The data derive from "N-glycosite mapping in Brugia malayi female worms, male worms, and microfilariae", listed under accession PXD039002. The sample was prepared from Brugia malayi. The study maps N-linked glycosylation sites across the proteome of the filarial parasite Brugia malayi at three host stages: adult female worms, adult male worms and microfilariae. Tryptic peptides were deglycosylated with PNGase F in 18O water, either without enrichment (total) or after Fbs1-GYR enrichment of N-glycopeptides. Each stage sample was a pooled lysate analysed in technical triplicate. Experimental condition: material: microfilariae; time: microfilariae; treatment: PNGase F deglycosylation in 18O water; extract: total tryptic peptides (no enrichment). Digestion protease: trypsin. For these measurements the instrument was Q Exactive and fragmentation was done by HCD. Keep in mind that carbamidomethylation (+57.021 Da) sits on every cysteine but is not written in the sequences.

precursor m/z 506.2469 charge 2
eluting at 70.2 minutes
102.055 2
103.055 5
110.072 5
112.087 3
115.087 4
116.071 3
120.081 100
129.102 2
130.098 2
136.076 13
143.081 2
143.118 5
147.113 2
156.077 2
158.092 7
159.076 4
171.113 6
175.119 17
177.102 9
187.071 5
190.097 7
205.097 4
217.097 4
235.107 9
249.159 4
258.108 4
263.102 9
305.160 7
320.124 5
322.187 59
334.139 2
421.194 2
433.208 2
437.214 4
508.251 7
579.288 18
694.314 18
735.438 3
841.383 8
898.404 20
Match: LGFDAADFR
ID confidence: secure, 99%
Other contenders: n/a
Mods: none
Share of listed intensity explained: 86%
Bond coverage: 8 of 8
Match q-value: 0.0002
Precursor neutral mass: 1010.479 Da
Order not fixed by the main ion series: none
Peak labels:
175.119 y1 +R
322.187 y2 +F
437.214 y3 +D
508.251 y4 +A
579.288 y5 +A
694.314 y6 +D
841.383 y7 +F
421.194 y7(2+)
898.404 y8 +G
171.113 b2 +LG
433.208 b4 +FD
158.092 y1-17
305.160 y2-17
143.118 a2
115.087 internal AA-28
143.081 internal AA
159.076 internal DA-28
177.102 internal GF-28
187.071 internal DA
205.097 internal GF
235.107 internal FD-28
258.108 internal DAA
263.102 internal FD
320.124 internal GFD
334.139 internal FDA
112.087 imm. R-17
120.081 imm. F